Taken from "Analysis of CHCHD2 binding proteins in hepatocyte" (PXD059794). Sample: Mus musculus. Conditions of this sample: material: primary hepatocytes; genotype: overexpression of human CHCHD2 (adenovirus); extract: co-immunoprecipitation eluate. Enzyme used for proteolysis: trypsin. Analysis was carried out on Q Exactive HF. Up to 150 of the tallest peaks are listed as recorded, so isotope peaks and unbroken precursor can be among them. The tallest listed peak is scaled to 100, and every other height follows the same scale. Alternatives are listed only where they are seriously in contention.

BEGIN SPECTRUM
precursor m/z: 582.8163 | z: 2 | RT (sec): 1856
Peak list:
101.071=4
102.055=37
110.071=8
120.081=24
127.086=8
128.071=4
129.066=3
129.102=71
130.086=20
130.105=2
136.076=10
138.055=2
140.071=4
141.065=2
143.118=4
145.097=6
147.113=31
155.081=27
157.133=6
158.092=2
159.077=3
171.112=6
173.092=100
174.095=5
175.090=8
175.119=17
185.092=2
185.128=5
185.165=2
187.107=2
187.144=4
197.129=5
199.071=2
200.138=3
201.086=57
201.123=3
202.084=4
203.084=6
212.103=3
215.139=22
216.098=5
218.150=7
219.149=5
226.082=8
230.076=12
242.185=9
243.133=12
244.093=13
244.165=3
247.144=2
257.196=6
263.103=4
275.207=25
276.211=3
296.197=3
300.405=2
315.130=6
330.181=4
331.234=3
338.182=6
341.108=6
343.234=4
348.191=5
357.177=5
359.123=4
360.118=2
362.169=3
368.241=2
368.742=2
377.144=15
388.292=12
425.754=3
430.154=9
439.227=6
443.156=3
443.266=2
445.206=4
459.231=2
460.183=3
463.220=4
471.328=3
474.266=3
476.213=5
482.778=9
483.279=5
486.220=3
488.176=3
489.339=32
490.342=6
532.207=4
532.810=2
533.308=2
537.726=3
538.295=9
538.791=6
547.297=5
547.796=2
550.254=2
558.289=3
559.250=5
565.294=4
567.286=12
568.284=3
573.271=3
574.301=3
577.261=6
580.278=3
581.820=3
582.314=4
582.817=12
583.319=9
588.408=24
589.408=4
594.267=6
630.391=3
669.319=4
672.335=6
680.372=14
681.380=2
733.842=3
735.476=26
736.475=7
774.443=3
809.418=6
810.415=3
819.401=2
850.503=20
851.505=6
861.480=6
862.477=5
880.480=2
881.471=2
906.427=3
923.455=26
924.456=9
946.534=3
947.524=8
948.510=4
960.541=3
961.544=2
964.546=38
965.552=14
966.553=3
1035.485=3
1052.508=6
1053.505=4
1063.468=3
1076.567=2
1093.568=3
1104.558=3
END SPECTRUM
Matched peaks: 147.113 = y1+ | 275.207 = y2+ | 850.503 = y7+ | 425.754 = y7++ | 964.546 = y8+ | 482.778 = y8++ | 547.297 = y9++ | 201.086 = b2+ | 315.130 = b3+ | 129.102 = y1-H2O+ | 130.086 = y1-NH3+ | 257.196 = y2-H2O+ | 946.534 = y8-H2O+ | 947.524 = y8-NH3+ | 474.266 = y8-NH3++ | 1076.567 = y9-NH3+ | 538.295 = y9-H2O++ | 173.092 = a2+ | 574.301 = parent-NH3++ | 582.817 = parent++ | 330.181 = internal FVT-H2O | 348.191 = internal FVT | 102.055 = imm E | 120.081 = imm F | 130.105 = y1-H2O+ M+1 | 174.095 = a2+ M+1 | 276.211 = y2+ M+1 | 483.279 = y8++ M+1 | 538.791 = y9-H2O++ M+1 | 547.796 = y9++ M+1 | 583.319 = parent++ M+1 | 851.505 = y7+ M+1 | 965.552 = y8+ M+1 | 966.553 = y8+ M+2
Match: AENEFVTVKK, strong
Modified residues: none
Cleavages seen: 5 of 9
Residues whose order the peaks leave open: E4-V8